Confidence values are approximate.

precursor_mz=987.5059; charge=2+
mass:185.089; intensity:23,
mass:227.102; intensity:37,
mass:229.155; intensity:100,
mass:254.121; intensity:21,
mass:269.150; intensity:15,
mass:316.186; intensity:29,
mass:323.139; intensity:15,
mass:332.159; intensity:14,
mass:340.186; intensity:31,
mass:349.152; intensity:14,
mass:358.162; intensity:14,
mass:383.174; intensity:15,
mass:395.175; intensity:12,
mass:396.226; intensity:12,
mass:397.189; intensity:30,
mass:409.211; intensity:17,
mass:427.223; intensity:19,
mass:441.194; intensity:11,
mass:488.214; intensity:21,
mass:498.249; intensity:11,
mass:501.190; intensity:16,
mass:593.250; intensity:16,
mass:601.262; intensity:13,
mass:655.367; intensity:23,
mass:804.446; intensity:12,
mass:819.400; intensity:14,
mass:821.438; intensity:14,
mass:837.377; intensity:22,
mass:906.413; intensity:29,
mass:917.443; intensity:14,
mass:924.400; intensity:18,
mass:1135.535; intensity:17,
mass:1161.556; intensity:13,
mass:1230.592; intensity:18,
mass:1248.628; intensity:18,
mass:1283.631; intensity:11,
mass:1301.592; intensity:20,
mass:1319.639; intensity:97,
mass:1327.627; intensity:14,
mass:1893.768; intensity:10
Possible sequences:
1. SPFPSSSFSPGGLAPEISPL: probable, 90%
Calculated monoisotopic mass: 1972.9782 Da
Error: +9.6 ppm
Matched intensity: 64%
Backbone bonds with an ion: 9 of 19
Source protein: Interleukin-2 receptor subunit beta (IL2RB, P14784)
Taxon: Homo sapiens
Residues whose order the peaks leave open: S1-P2, P4-F8, P10-G12, P15-I17, P19-L20
Fragment ions: 185.089: b2 | 227.102: int PE | 229.155: y2 | 316.186: y3 | 332.159: b3 | 340.186: int PEI | 396.226: int PGGLA | 427.223: int PEIS | 498.249: b5-H2O | 593.250: int PSSSFS | 655.367: y6 | 837.377: b8 | 906.413: b9-H2O | 924.400: b9 | 1135.535: b12 | 1230.592: b13-H2O | 1248.628: b13 | 1301.592: b14-H2O | 1319.639: b14

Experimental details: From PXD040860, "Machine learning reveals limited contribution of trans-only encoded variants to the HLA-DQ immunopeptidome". The analysed material came from Homo sapiens. Recorded for this sample: run type: fraction series; strain: IHW09023; material: HLA-homozygous B lymphoblastoid cells; medium: RPMI with 15% fetal bovine serum and sodium pyruvate; extract: HLA-DQ-bound peptides (SPVL3 antibody affinity eluate); fraction: RP-HPLC fraction 26. There was no protease digestion in this experiment. Acquisition instrument: TripleTOF 5600.